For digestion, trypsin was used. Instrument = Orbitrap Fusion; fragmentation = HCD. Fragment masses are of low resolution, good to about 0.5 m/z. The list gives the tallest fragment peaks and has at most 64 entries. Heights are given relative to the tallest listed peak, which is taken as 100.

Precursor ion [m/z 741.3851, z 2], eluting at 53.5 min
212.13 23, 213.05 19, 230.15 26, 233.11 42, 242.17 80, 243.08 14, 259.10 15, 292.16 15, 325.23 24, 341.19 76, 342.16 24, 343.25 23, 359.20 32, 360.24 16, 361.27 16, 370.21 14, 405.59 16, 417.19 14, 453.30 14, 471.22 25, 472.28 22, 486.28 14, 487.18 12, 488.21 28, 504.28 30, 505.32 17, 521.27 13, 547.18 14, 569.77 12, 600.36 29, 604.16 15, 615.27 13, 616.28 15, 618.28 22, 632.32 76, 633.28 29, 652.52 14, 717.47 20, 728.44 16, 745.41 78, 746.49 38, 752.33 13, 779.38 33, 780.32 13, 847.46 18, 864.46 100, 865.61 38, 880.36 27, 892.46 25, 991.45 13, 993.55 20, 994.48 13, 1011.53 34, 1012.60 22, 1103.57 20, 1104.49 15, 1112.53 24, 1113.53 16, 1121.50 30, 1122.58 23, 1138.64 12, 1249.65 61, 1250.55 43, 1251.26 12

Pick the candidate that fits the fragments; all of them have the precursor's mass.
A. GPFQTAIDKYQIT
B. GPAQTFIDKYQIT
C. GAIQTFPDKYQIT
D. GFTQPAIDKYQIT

GAIQTFPDKYQIT, option C.

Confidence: 99%
Peak assignments: 233.11 -> y2, 242.17 -> b3, 361.27 -> y3, 370.21 -> b4, 453.30 -> b5-H2O, 471.22 -> b5, 600.36 -> b6-H2O, 618.28 -> b6, 864.46 -> y7, 865.61 -> y7 isotope, 1011.53 -> y8, 1012.60 -> y8 isotope, 1103.57 -> b10-H2O, 1112.53 -> y9, 1113.53 -> y9 isotope, 1121.50 -> b10, 1122.58 -> b10 isotope, 1249.65 -> b11, 1250.55 -> b11 isotope